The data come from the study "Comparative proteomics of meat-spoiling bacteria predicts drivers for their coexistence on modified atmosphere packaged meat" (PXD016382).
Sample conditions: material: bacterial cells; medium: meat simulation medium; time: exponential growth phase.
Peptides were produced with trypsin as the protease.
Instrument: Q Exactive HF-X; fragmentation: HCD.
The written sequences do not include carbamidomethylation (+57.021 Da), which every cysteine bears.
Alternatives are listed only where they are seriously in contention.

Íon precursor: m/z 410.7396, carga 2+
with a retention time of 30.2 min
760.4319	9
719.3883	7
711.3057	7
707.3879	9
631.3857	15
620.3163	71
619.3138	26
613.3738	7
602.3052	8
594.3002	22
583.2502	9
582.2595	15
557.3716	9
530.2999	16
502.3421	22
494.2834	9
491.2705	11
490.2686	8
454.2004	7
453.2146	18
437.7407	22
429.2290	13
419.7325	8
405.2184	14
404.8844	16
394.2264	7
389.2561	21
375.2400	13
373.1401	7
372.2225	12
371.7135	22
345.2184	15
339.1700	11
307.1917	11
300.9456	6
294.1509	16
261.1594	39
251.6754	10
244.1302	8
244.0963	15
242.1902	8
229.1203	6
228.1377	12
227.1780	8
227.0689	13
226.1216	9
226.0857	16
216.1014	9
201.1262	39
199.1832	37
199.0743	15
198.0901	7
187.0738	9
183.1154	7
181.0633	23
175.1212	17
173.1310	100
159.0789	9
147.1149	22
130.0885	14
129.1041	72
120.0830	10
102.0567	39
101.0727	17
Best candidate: LLNSVM(ox)K, probable
PTMs: oxidation on M6; Chemical formula: C35H65N9O11S; Calculated monoisotopic mass: 819.4524 Da; Precursor mass error: +14.9 ppm; Bonds covered: 4 of 6; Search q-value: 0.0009; Observed mass: 819.465 Da
Peak annotations:
y1-H2O	129.1041
y1-NH3	130.0885
y1	147.1149
a2	199.1832
b2	227.1780
y2	294.1509
y5-CH4SO	530.2999
y5	594.3002
y6	707.3879